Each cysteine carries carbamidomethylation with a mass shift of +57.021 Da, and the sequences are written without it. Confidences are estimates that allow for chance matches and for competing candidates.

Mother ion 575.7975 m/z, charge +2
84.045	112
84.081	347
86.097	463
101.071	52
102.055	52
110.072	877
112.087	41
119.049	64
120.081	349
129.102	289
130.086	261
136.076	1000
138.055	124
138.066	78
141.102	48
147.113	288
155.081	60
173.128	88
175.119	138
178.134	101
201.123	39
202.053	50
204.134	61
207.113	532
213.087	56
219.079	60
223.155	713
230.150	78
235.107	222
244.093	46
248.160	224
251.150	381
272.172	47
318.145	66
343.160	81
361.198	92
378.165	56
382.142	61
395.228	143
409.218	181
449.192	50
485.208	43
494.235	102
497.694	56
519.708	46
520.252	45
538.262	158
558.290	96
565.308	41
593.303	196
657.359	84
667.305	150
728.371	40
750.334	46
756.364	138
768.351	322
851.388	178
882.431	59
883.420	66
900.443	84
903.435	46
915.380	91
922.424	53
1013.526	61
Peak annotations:
mz,ion
147.113,y(1)
248.160,y(2)
395.228,y(3)
558.290,y(4)
657.359,y(5)
900.443,y(7)
1013.526,y(8)
251.150,b(2)
494.235,b(4)
593.303,b(5)
756.364,b(6)
903.435,b(7)
129.102,y(1)-H2O
130.086,y(1)-NH3
230.150,y(2)-H2O
882.431,y(7)-H2O
883.420,y(7)-NH3
361.198,b(3)-H2O
223.155,a(2)
565.308,a(5)
728.371,a(6)
244.093,int(QD)
343.160,int(QDV)
378.165,int(DVY)
84.045,immonium Q-NH3
84.081,immonium K-NH3
86.097,immonium L/I
101.071,immonium Q
110.072,immonium H
120.081,immonium F
136.076,immonium Y
Proposed sequence: HIQDVYFTK
Est. probability: 99%
Modifications: none; Formula: C54H79N13O15; Calculated mass: 1149.5819 Da; Share of listed intensity explained: 67%; Bonds covered: 7 of 8; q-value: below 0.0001; Measured neutral mass: 1149.580 Da
Probably co-isolated: YAM[Oxidation]TEEFSR (2+, m/z 575.25): y(1) 175.119, b(2) 235.107, b(3) 382.142, y(3) 409.218, y(4) 538.262, y(5) 667.305, y(6) 768.351, y(7) 915.380

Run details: Material from Dicentrarchus labrax was analysed. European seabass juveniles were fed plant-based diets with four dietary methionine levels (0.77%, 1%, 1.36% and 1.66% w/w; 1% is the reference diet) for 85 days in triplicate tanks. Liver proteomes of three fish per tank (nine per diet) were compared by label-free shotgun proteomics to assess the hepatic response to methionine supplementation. Enzymatic digestion was performed using trypsin. Instrument of acquisition: Q Exactive.